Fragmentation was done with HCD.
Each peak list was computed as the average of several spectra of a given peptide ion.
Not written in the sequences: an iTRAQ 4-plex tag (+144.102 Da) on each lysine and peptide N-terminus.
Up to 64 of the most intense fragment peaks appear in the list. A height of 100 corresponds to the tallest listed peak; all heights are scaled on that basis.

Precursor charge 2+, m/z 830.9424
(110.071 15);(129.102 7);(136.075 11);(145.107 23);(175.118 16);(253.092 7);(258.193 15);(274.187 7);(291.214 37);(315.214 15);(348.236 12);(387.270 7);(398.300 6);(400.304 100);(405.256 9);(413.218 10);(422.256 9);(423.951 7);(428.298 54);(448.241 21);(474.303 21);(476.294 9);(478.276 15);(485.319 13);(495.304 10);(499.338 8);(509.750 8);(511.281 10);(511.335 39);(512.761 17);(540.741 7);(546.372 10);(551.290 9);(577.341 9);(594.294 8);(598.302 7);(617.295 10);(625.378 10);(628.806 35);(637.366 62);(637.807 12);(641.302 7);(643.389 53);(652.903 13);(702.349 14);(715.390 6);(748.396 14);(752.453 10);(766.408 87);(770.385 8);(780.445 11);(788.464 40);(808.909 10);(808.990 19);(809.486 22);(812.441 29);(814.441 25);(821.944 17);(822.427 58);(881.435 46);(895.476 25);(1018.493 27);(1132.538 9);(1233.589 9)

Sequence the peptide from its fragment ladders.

Precursor m/z = 830.9424, charge = 2+, neutral mass = 1659.870 Da.

The y ladder begins at 19.018 (water plus a proton) and is read from the C-terminus:
y1 175.118: +156.100 = R
y2 274.187: +99.069 = V
y3 387.270: +113.083 = L/I
y4 474.303: +87.033 = S
y5 637.366: +163.063 = Y
y6 766.408: +129.042 = E
y7 881.435: +115.027 = D
y8 1018.493: +137.058 = H
y9 1132.538: +114.045 = N
y10 1233.589: +101.051 = T
Intact peptide (MH+) less the final y ion: 427.29 = a gap that this step does not resolve

The b series goes from the N-terminus, and its starting value is a proton (1.007):
b1 258.193: +257.186 = L/I with the terminal +144.10
b2 315.214: +57.021 = G
b3 428.298: +113.084 = L/I
b5 643.389: +215.091 = a gap, perhaps N + T, or Q + S
b6 780.445: +137.056 = H
b7 895.476: +115.031 = D

The peptide IGITNHDEYSLVR is the match, with a theoretical mass of 1659.870 Da. Telling L from I takes more than these masses.

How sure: confident
Annotated peaks: 175.12 y_1, 274.19 y_2, 387.27 y_3, 474.30 y_4, 637.37 y_5, 766.41 y_6, 881.44 y_7, 1018.49 y_8, 509.75 y_8²⁺, 1132.54 y_9, 1233.59 y_10, 617.30 y_10²⁺, 702.35 y_12²⁺, 258.19 b_1, 315.21 b_2, 428.30 b_3, 643.39 b_5, 780.45 b_6, 895.48 b_7, 448.24 b_7²⁺, 512.76 b_8²⁺, 594.29 b_9²⁺, 637.81 b_10²⁺, 748.40 y_6-H2O, 511.34 b_4-H2O, 625.38 b_5-H2O, 628.81 b_10-H2O²⁺, 400.30 a_3, 752.45 a_6, 821.94 precursor-H2O²⁺, 822.43 precursor-NH3²⁺, 253.09 int. HD, 110.07 immonium H, 136.08 immonium Y, 145.11 intact tag